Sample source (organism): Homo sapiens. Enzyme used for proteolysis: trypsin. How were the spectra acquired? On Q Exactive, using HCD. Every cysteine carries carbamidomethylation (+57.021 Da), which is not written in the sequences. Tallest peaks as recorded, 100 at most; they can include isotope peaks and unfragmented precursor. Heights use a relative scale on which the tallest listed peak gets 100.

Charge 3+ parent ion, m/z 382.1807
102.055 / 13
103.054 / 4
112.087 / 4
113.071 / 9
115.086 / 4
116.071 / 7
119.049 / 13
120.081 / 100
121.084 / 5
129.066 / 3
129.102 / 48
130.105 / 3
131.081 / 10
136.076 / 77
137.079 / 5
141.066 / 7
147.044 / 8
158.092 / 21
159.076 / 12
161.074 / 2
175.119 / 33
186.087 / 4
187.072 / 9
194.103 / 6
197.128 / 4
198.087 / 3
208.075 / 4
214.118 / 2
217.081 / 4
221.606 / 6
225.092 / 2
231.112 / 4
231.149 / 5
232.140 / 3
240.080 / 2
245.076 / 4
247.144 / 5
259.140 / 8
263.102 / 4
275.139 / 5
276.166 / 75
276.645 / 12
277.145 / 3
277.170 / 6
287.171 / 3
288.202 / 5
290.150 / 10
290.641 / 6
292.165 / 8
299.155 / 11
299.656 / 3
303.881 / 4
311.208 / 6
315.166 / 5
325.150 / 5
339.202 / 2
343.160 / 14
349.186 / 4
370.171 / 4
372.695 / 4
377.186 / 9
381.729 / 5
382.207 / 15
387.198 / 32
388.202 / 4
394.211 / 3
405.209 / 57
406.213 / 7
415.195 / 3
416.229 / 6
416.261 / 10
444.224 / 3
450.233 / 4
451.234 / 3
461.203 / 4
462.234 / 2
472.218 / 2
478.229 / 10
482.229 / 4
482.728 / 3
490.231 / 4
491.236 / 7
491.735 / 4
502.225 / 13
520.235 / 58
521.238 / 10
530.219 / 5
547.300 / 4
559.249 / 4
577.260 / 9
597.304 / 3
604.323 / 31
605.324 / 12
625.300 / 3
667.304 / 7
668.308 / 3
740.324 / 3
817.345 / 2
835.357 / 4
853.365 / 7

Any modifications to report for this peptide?
No modifications to list.

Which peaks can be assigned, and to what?
immonium E 102.06; immonium R-NH3 112.09; immonium F 120.08; immonium F M+1 121.08; immonium Y 136.08; immonium Y M+1 137.08; y1-NH3 158.09; int GE-CO 159.08; y1 175.12; int GE 187.07; y3-H2O++ 194.10; int DE-CO 217.08; int DE 245.08; y2-NH3 259.14; int FD 263.10; b2-NH3 275.14; y2 276.17; y2 M+1 277.17; b2 292.17; int KGE 315.17; y5-H2O++ 325.15; b3 349.19; y3-H2O 387.20; y3-H2O M+1 388.20; y3 405.21; y3 M+1 406.21; a4 450.23; b4-NH3 461.20; int KGEF 462.23; b4 478.23; y8-H2O++ 482.23; y8-H2O++ M+1 482.73; y8++ 491.24; y8++ M+1 491.74; y4-H2O 502.23; y4 520.24; y4 M+1 521.24; a5 597.30; b5 625.30; y5 667.30; y5 M+1 668.31; b6 740.32; y7-H2O 835.36; y7 853.37

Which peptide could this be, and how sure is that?
YKGEFDETR - 0.99

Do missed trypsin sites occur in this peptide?
The count is 1, after K2.

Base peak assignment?
That's immonium F at m/z 120.081, in other words the immonium ion of phenylalanine.